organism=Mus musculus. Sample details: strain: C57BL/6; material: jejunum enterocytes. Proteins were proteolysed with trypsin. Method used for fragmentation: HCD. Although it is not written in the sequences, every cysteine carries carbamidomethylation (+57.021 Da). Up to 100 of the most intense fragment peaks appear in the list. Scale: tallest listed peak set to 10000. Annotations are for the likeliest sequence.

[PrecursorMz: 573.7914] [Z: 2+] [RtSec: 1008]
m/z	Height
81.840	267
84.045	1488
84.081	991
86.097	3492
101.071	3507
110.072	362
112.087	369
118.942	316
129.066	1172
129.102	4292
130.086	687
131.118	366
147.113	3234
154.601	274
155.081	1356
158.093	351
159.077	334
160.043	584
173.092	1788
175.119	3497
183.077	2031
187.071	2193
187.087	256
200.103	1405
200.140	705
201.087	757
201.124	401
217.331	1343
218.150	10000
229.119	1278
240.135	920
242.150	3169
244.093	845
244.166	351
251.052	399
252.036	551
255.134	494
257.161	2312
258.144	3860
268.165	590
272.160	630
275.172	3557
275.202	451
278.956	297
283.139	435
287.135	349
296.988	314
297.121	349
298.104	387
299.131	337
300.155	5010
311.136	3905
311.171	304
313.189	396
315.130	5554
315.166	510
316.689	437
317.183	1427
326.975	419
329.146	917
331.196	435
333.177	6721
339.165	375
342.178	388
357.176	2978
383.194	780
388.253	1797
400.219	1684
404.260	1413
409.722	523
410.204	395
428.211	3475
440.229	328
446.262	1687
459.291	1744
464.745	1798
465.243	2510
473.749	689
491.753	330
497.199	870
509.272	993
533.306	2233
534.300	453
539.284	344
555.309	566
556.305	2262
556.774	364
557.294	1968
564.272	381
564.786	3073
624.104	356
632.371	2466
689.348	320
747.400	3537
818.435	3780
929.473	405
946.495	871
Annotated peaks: 175.119 = y1, 404.260 = y3, 533.306 = y4, 632.371 = y5, 316.689 = y5^2, 747.400 = y6, 818.435 = y7, 409.722 = y7^2, 946.495 = y8, 473.749 = y8^2, 509.272 = y9^2, 201.087 = b2, 329.146 = b3, 158.093 = y1-NH3, 929.473 = y8-NH3, 464.745 = y8-H2O^2, 465.243 = y8-NH3^2, 183.077 = b2-H2O, 311.136 = b3-H2O, 497.199 = b5-H2O, 173.092 = a2, 564.786 = parent-H2O^2, 315.130 = QAD internal, 84.045 = imm(E-H2O), 84.081 = imm(K-NH3), 101.071 = imm(Q), 112.087 = imm(R-NH3)
Match: EAQADVETKR 99%
Mods: none
Molecular formula: C46H79N15O19
Monoisotopic mass: 1145.5677 Da
Explained intensity: 35%
Species: Mus musculus
Neutral mass: 1145.568 Da